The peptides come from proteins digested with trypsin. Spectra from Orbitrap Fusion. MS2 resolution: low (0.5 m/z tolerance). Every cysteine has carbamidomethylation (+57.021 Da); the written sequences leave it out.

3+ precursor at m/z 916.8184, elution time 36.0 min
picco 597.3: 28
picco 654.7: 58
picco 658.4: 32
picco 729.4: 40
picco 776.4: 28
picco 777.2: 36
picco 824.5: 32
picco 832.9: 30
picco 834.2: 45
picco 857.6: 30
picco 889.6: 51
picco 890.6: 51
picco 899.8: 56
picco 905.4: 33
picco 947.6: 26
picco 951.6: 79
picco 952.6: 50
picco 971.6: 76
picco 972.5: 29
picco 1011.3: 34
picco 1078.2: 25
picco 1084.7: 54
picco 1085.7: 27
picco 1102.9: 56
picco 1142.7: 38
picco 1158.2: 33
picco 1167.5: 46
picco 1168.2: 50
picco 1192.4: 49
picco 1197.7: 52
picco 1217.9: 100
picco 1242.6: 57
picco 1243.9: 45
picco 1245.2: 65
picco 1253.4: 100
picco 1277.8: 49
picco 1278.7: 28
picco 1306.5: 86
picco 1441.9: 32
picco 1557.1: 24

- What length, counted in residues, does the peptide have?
  26 residues long.

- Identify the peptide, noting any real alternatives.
  HGATVEGSIVKIDEDLLNQALETAPK, very strong

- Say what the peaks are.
  658.4 is y(6), 729.4 is y(7), 857.6 is y(8), 971.6 is y(9), 1084.7 is y(10), 1197.7 is y(11), 1441.9 is y(13), 1557.1 is y(14), 899.8 is y(16)^2, 1242.6 is y(23)^2, 1277.8 is y(24)^2, 1306.5 is y(25)^2, 951.6 is b(10), 597.3 is b(12)^2, 654.7 is b(13)^2, 776.4 is b(15)^2, 832.9 is b(16)^2, 889.6 is b(17)^2, 1102.9 is b(21)^2, 1167.5 is b(22)^2, 1217.9 is b(23)^2, 1253.4 is b(24)^2, 952.6 is b(10) 13C, 972.5 is y(9) 13C, 1085.7 is y(10) 13C

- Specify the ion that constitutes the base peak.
  Identity of m/z 1217.9: b(23)^2 - the first 23 residues (HGATVEGSIVKIDEDLLNQALET), charge 2+.

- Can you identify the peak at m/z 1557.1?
  The ion at m/z 1557.1 is y(14), corresponding to the last 14 residues (DEDLLNQALETAPK), charge 1+.

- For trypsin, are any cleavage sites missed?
  n = 1; after K11.